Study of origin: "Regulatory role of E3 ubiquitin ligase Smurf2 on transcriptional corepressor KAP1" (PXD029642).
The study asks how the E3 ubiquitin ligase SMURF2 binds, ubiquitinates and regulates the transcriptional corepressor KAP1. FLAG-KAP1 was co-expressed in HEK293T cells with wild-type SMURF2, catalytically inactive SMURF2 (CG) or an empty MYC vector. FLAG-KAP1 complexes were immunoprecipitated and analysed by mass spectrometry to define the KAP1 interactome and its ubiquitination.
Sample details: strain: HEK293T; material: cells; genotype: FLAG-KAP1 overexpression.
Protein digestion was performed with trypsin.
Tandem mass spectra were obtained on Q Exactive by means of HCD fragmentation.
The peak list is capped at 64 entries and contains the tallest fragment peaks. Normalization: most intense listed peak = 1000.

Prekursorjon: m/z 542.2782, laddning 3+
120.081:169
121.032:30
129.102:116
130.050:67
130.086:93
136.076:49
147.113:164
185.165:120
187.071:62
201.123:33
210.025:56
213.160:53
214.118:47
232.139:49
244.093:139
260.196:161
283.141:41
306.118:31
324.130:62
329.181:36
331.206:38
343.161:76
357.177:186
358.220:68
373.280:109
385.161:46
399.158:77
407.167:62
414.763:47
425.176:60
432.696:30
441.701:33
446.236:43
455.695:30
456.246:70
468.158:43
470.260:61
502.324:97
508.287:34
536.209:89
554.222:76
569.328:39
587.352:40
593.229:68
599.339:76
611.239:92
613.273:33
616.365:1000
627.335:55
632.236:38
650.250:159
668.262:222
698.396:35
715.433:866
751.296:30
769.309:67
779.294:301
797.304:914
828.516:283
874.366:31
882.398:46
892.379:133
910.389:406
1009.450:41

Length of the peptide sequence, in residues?
It contains 15 residues.

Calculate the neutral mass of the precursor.
1623.813 Da, the result of (m/z minus 1.00728) times 3.

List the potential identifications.
EGHTEGGELVNELLK, high

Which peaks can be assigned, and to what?
y1	147.113
y2	260.196
y3	373.280
y4	502.324
y5	616.365
y6	715.433
y6++	358.220
y7	828.516
y7++	414.763
b2	187.071
b3	324.130
b4	425.176
b5	554.222
b6	611.239
b7	668.262
b8	797.304
b8++	399.158
b9	910.389
b9++	455.695
b10	1009.450
y1-H2O	129.102
y1-NH3	130.086
y5-NH3	599.339
b3-H2O	306.118
b4-H2O	407.167
b5-H2O	536.209
b6-H2O	593.229
b7-H2O	650.250
b8-H2O	779.294
b9-H2O	892.379
a8	769.309
a9	882.398
int LV-CO	185.165
int LV	213.160
int VN	214.118
int NE	244.093
int VNE	343.161
int NEL	357.177
int ELVN	456.246
int NELL	470.260

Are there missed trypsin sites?
Zero missed sites.

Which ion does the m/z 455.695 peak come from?
The peak at m/z 455.695 is b9++: the first 9 residues (EGHTEGGEL), charge 2+.

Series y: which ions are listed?
y1, y2, y3, y4, y5, y6 and y7.